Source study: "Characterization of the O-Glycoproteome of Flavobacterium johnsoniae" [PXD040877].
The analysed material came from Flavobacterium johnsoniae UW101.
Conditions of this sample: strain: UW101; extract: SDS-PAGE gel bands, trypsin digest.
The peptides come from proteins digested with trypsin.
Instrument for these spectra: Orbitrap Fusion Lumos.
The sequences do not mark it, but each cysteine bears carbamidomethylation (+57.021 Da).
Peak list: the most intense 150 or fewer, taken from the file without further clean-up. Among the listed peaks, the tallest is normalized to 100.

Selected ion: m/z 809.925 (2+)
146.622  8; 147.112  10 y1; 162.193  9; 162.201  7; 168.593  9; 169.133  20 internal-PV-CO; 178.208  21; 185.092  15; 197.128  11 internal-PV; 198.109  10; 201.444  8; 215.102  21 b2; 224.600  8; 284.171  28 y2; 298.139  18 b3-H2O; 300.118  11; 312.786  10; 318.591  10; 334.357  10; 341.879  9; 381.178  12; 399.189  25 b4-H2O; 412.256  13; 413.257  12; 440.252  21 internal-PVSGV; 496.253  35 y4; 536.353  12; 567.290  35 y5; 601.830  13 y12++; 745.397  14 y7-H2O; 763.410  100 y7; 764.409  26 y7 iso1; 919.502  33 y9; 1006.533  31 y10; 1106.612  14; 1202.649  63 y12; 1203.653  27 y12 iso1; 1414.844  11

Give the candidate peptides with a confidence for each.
{"VDTTPVSGVPVAPDHK": 0.99}

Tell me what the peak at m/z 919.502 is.
The ion y9 gives the peak at m/z 919.502; it corresponds to the last 9 residues (GVPVAPDHK), charge 1+.